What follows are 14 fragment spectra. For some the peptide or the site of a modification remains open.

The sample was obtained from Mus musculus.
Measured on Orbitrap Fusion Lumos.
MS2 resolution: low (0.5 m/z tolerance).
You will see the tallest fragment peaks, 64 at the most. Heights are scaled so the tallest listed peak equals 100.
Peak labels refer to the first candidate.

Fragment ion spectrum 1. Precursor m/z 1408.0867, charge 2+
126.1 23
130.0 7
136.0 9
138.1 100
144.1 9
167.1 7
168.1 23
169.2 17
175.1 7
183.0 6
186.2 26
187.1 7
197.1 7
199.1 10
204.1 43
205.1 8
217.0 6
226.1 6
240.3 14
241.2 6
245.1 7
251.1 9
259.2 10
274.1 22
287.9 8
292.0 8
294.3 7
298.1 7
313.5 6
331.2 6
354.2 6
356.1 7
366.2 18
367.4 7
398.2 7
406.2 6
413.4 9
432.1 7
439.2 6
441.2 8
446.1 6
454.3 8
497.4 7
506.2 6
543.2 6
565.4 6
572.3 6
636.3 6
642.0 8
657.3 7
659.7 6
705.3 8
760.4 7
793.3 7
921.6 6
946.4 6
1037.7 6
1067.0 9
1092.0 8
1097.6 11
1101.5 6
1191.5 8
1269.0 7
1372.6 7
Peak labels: no assignments
Possible sequences: no confident match

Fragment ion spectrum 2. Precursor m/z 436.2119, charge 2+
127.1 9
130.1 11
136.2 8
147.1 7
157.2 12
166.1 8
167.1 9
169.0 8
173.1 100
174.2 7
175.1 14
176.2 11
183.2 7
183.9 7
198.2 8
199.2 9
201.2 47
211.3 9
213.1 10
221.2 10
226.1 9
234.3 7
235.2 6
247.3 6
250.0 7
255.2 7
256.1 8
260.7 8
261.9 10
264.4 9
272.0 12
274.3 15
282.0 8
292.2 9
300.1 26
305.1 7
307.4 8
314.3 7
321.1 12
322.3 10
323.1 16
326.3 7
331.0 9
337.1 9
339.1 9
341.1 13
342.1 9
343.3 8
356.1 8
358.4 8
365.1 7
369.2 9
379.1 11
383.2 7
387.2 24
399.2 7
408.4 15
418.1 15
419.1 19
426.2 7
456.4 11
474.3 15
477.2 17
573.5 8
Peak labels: a2 at 173.1 | b2 at 201.2 | b3 or y3-H3PO4 at 300.1 | b4 or y4-H3PO4 at 387.2 | b5 or y5-H3PO4 at 474.3 | b4-H2O at 369.2 | b6 or y6-H3PO4 at 573.5 | b2-H2O at 183.2
Possible sequences:
  SLVSSVS[Phospho]L - more likely than not, 70%
  SLVSS[Phospho]VSL - less likely, 20%

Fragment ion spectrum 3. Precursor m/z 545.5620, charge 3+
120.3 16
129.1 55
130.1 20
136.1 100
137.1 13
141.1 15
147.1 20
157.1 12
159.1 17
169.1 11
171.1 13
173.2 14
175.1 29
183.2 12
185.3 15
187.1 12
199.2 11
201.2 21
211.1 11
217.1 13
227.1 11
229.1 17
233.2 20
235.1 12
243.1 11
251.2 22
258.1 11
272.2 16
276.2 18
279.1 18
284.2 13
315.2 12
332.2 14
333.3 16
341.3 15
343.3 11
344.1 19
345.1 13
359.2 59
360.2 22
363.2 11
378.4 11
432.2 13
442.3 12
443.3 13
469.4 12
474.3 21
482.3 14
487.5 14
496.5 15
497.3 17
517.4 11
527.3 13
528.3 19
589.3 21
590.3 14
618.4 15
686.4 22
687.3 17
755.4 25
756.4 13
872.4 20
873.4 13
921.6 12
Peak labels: imm Y at 136.1 | y3 at 359.2 | y1 at 175.1 | y7-H3PO4 at 755.4 | a2 at 251.2 | y6 at 686.4 | y5 at 589.3 | y4 at 474.3 | b2 at 279.1 | imm F at 120.3 | y7-H3PO4 M+1 at 756.4 | y1-H2O at 157.1 | y7-H3PO4^2 at 378.4
Possible sequences:
  YDLDFKS[Phospho]PDDPSR - almost certain, 99%

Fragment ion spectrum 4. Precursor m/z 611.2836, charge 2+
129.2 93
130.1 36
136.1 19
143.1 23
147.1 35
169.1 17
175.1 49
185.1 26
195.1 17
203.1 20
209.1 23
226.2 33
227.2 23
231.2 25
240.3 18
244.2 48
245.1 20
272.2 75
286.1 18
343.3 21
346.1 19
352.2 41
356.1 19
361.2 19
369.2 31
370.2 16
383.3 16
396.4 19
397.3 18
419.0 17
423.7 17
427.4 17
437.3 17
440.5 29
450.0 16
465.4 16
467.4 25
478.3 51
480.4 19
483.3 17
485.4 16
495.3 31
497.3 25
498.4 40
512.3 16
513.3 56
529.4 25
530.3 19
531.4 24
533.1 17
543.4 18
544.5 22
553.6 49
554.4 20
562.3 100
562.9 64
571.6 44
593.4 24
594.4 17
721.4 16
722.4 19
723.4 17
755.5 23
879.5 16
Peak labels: no assignments
Possible sequences: unknown

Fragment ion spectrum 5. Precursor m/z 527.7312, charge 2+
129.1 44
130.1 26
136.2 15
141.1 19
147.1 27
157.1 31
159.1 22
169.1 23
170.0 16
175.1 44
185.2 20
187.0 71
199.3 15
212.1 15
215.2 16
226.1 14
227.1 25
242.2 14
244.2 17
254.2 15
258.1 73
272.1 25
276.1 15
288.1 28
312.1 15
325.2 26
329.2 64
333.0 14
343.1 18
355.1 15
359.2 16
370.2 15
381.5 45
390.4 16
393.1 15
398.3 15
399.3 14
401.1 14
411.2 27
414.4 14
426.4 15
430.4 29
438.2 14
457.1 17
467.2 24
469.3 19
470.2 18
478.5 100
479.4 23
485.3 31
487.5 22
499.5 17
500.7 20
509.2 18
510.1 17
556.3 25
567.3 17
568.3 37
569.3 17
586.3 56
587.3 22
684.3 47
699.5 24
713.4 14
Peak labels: precursor-H3PO4^2 at 478.5 | b3 at 258.1 | b2 at 187.0 | y3 at 329.2 | y6-H3PO4 at 586.3 | y6 at 684.3 | y1 at 175.1 | y5-H3PO4 at 485.3 | y1-H2O at 157.1 | y7-H3PO4 at 699.5 | b2-H2O at 169.1 | y6-H3PO4 M+1 at 587.3 | a2 at 159.1 | y3-NH3 at 312.1
Possible sequences:
  ADALTSS[Phospho]PGR - highly likely, 90%
  ADALTS[Phospho]SPGR - less likely, 5%

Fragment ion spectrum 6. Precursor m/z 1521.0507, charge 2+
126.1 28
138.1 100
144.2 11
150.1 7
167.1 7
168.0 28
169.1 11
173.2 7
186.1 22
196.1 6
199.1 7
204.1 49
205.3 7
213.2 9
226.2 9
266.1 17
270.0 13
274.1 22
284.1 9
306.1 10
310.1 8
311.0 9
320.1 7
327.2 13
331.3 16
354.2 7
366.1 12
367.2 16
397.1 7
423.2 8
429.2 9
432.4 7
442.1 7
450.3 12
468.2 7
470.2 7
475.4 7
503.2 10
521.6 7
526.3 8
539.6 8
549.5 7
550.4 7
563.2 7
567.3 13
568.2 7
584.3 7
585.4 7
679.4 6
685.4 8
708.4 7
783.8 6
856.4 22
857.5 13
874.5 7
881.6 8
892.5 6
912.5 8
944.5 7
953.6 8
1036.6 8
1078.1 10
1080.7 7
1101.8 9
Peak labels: no assignments
Possible sequences: not identified

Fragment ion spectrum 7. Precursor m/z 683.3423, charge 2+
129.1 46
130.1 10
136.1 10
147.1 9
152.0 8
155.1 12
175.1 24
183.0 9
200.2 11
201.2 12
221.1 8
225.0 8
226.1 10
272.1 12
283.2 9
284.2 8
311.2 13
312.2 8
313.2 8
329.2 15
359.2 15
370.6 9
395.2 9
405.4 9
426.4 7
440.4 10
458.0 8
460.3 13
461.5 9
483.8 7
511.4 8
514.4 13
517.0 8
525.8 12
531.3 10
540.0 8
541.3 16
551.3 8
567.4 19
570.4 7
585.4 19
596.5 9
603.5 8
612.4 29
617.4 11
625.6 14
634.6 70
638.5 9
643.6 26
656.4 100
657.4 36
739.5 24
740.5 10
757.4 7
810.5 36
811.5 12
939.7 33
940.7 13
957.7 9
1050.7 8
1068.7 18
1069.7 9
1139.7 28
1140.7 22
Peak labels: y6 at 656.4 | precursor-H3PO4^2 at 634.6 | y8-H3PO4 at 810.5 | y6 M+1 at 657.4 | y9-H3PO4 at 939.7 | b6-H3PO4 at 612.4 | y11-H3PO4 at 1139.7 | y7-H3PO4 at 739.5 | y1 at 175.1 | y11-H3PO4 M+1 at 1140.7 | y10-H3PO4 at 1068.7 | y3 at 359.2 | b3 at 329.2 | y4 at 460.3 | y9-H3PO4 M+1 at 940.7 | b3-H2O at 311.2 | y8-H3PO4 M+1 at 811.5 | b2 at 200.2 | y7-H3PO4 M+1 at 740.5 | b11^2 at 596.5 | y10-H3PO4 M+1 at 1069.7 | b2-NH3 at 183.0 | b5-H2O at 511.4 | y11-H3PO4^2 at 570.4
Possible sequences:
  KAEEAT[Phospho]PVTALR - almost certain, 99%

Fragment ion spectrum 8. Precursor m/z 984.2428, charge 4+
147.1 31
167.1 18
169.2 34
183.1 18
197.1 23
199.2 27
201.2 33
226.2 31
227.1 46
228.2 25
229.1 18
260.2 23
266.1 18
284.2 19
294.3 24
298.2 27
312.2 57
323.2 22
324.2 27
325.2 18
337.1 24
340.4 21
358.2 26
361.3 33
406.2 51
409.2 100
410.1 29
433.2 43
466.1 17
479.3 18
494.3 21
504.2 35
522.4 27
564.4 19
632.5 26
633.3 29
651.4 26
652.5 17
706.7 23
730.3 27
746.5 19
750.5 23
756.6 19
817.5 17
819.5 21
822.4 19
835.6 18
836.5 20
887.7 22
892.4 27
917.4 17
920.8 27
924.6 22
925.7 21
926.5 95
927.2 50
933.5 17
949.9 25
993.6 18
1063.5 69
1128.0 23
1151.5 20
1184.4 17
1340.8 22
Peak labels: no assignments
Possible sequences: no reliable match

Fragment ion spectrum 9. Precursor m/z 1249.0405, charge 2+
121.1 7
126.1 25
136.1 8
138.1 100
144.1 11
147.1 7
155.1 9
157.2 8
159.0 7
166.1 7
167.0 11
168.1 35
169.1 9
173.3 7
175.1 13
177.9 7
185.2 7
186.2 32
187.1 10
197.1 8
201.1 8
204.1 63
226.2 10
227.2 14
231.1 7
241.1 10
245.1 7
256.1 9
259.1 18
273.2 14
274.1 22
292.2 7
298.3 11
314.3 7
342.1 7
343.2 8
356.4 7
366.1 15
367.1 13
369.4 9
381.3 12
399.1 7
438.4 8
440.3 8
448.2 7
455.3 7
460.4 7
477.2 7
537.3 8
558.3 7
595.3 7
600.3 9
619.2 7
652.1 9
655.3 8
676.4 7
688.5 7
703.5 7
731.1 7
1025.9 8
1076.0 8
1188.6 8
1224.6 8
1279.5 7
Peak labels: no assignments
Possible sequences: none found

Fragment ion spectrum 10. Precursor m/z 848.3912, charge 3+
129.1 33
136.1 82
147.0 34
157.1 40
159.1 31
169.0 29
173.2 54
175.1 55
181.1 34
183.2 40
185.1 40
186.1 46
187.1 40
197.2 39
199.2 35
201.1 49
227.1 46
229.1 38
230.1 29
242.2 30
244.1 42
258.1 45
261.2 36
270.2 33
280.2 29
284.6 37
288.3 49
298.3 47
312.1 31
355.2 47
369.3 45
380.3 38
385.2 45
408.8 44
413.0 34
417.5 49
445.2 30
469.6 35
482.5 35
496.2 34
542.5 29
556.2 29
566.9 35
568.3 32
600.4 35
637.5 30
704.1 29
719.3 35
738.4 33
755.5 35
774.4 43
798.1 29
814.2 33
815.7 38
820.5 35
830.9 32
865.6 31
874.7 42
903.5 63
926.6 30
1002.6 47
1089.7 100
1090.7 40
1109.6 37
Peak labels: no assignments
Possible sequences: unidentified

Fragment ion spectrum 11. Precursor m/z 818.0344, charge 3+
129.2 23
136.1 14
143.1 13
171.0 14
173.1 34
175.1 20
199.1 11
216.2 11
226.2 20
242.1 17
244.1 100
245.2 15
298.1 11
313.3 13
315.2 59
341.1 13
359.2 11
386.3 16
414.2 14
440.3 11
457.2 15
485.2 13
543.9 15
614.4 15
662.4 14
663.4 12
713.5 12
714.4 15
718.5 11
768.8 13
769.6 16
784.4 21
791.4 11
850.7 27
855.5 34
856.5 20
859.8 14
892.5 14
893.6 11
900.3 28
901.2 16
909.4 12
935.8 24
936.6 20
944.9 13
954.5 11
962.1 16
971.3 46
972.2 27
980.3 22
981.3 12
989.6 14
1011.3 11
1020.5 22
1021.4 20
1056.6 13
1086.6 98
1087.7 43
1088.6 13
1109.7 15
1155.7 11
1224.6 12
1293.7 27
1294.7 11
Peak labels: b3 at 244.1 | y11 at 1086.6 | b4 at 315.2 | y20-H3PO4^2 at 971.3 | y11 M+1 at 1087.7 | b2 at 173.1 | b3-H2O at 226.2 | y1 at 175.1 | y11^2 at 543.9 | b5 at 414.2 | y10 at 989.6 | y9 at 892.5 | b6 at 485.2 | y7 at 718.5 | a3 at 216.2
Possible sequences:
  DGAAVAAVSADRDS[Phospho]PPCAGLNATSR - highly likely, 85%
  DGAAVAAVS[Phospho]ADRDSPPCAGLNATSR - less likely, 10%

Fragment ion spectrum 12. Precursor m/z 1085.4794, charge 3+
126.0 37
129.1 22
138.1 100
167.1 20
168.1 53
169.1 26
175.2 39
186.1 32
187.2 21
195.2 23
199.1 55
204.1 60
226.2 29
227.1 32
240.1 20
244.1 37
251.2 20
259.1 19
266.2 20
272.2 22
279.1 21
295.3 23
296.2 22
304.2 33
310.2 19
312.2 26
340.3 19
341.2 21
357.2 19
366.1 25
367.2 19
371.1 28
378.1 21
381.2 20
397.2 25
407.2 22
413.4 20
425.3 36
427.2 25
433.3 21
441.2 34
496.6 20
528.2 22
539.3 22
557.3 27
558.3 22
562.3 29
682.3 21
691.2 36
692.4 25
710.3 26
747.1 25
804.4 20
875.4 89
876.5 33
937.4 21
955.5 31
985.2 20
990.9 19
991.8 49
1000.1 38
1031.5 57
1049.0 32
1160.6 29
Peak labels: no assignments
Possible sequences: none found

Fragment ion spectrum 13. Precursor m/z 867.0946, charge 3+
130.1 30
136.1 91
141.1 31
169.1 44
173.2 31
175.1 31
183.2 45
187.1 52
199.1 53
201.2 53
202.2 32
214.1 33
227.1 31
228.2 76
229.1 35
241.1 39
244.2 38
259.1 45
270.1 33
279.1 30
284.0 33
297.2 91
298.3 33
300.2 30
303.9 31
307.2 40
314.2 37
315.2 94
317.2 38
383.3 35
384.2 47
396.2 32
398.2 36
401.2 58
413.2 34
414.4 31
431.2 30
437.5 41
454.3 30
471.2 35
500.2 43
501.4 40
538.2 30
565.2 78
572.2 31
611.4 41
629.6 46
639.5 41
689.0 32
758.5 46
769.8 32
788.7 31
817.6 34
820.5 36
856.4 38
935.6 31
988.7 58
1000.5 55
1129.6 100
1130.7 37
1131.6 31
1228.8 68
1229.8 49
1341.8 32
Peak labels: no assignments
Possible sequences: not identified

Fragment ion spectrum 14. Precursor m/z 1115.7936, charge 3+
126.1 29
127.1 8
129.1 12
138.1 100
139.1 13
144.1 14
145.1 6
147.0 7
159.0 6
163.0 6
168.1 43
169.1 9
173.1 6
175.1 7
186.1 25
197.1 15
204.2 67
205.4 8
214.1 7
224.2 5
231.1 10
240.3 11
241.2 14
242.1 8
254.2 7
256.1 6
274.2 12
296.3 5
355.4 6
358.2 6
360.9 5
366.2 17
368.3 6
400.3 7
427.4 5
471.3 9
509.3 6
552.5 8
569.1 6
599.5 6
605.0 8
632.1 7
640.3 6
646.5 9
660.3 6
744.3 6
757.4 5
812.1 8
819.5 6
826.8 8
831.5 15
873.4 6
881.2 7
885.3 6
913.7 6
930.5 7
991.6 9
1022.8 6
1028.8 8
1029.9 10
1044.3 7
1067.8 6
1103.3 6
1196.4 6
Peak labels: no assignments
Possible sequences: unknown